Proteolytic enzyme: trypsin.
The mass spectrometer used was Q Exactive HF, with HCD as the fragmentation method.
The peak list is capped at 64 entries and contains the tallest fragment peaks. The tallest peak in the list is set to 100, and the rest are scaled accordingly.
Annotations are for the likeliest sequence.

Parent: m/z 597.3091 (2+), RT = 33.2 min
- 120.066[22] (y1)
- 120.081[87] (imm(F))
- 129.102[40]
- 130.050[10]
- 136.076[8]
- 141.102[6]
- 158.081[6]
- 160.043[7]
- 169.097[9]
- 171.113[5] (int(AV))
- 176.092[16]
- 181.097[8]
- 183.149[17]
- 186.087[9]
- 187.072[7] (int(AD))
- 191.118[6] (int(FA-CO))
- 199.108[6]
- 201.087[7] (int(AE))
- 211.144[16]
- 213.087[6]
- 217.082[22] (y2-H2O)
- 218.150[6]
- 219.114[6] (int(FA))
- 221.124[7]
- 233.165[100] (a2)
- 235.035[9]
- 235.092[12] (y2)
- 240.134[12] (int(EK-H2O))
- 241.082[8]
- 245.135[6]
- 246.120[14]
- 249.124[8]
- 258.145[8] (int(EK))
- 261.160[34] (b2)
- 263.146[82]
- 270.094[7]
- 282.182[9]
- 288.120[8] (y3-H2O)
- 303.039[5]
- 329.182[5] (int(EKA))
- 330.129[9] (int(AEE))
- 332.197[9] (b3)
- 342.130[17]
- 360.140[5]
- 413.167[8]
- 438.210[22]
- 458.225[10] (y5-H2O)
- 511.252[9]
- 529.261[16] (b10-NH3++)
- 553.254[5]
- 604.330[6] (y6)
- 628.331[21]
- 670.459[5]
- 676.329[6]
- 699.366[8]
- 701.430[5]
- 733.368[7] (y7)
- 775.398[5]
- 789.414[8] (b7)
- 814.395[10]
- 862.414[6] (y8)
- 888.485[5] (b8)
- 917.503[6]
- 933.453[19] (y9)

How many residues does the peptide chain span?
It has 11 residues.

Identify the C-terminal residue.
Threonine, written T.

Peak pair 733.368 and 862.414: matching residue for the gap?
Observed difference: 129.046. Matching residue: glutamate (E). Residue mass: 129.043.

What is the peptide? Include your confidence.
LFAEEKAVADT
Posterior probability: 0.99

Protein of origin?
Polymeric immunoglobulin receptor (PIGR, P01833), residues 604 to 614.

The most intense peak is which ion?
m/z: 233.165 | Ion: a2 | Description: the first 2 residues (LF), charge 1+, minus CO